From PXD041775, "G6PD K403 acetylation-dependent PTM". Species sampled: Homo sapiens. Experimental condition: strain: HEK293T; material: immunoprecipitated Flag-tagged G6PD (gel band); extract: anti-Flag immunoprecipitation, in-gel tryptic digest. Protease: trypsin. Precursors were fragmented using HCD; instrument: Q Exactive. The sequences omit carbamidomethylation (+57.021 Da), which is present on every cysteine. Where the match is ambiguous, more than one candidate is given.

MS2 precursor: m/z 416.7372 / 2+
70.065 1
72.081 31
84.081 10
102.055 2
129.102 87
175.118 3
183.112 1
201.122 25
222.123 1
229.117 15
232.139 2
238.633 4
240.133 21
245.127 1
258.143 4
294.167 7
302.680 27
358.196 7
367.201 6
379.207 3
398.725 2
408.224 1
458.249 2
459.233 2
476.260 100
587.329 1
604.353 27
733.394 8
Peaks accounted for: 175.118 (y_1) | 232.139 (y_2) | 379.207 (y_3) | 476.260 (y_4) | 238.633 (y_4++) | 604.353 (y_5) | 302.680 (y_5++) | 733.394 (y_6) | 367.201 (y_6++) | 229.117 (b_2) | 458.249 (y_4-H2O) | 459.233 (y_4-NH3) | 587.329 (y_5-NH3) | 294.167 (y_5-NH3++) | 358.196 (y_6-H2O++) | 201.122 (a_2) | 408.224 (precursor-NH3++) | 240.133 (internal EK-H2O) | 245.127 (internal PF) | 258.143 (internal EK) | 70.065 (immonium P) | 72.081 (immonium V) | 84.081 (immonium K-NH3) | 102.055 (immonium E)
Best candidate: VEKPFGR - 99%
Mods: none | Elemental formula: C38H61N11O10 | Calculated mass: 831.4603 Da | Intensity explained: 77% | Bond coverage: 6 of 6 | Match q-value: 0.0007 | Protein: Glucose-6-phosphate 1-dehydrogenase (G6PD, P11413) | Species: Homo sapiens | Neutral mass: 831.460 Da | Peptide ends: one end was not made by the enzyme